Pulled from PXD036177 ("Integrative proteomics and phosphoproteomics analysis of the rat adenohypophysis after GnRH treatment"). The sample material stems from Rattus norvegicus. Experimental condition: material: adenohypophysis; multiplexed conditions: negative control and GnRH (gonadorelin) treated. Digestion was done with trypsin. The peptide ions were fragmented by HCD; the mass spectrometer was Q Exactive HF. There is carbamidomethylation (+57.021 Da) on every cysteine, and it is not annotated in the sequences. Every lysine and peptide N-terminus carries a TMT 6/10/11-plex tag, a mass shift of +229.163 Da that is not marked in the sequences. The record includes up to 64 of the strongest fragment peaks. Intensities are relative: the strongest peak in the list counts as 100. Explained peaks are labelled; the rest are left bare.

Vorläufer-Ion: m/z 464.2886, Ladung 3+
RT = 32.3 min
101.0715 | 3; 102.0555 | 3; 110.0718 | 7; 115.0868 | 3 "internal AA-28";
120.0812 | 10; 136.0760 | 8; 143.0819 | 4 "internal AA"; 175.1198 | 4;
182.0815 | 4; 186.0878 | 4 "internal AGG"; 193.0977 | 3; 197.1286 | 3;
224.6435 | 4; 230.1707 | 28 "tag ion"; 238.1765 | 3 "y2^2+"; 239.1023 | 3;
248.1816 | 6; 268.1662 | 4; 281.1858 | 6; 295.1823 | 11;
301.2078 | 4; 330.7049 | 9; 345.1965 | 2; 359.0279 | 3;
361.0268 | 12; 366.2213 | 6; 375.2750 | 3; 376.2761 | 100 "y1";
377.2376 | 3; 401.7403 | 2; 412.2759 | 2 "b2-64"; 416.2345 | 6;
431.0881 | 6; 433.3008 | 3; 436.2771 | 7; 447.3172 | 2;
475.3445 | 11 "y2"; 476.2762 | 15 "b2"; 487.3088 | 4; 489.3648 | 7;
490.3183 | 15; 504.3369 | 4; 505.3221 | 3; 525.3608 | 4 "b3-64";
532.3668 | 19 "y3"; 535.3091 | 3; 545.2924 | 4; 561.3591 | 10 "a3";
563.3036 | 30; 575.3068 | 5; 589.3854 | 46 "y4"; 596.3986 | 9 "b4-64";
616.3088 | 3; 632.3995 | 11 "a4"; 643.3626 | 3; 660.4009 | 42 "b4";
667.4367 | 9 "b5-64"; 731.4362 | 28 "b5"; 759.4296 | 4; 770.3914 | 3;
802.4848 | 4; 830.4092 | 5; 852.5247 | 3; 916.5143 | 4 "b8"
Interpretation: M[Oxidation]VLAAAGGVK - 99%
Mods: oxidation on M1; Calculated monoisotopic mass: 1389.8420 Da; Error: +1.4 ppm; Matched intensity: 59%; Bonds covered: 7 of 9; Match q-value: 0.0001; Protein's organism: Rattus norvegicus; Measured neutral mass: 1389.844 Da